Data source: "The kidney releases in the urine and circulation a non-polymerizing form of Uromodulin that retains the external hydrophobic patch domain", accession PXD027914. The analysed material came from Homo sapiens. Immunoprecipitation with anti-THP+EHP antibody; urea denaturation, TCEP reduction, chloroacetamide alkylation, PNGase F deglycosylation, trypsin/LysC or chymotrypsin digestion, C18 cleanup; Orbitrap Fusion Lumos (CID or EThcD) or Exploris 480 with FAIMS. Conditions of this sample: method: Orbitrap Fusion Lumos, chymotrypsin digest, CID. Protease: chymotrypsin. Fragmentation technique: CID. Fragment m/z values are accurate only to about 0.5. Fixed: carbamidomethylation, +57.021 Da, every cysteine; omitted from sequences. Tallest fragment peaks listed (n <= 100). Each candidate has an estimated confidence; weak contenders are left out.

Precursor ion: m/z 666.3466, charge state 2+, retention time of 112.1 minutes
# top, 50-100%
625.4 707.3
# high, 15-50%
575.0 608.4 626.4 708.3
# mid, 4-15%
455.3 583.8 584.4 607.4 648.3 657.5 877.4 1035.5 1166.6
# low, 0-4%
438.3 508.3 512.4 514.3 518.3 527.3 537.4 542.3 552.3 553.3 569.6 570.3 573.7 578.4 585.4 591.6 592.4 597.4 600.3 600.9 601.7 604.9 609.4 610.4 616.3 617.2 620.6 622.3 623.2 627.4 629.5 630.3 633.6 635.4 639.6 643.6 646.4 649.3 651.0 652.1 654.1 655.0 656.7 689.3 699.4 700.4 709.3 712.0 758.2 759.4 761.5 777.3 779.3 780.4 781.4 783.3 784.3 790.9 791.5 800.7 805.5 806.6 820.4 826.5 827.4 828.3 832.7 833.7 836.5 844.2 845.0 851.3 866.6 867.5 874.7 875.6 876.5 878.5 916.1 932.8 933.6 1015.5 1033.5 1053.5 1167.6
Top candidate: VAQGVGIPEDSIF - 0.99
Formula: C60H94N14O20; Error: +1.3 ppm; Backbone bonds with an ion: 4 of 12; Organism: Homo sapiens; Observed mass: 1330.679 Da; Specificity: one end was not made by the enzyme; Residues the ladder does not order: V1-V5, G6-I7, P8-S11
Annotated peaks: b5 = 455.3, a7 = 597.4, b7-18 = 607.4, b7-17 = 608.4, b7-17 M+1 = 609.4, b7 = 625.4, b7 M+1 = 626.4, prec-18^2 = 657.5, y6 = 707.3, y6 M+1 = 708.3, y8 = 877.4, y8 M+1 = 878.5, y10-18 = 1015.5, b11-18 = 1035.5, b11 = 1053.5, b12 = 1166.6, b12 M+1 = 1167.6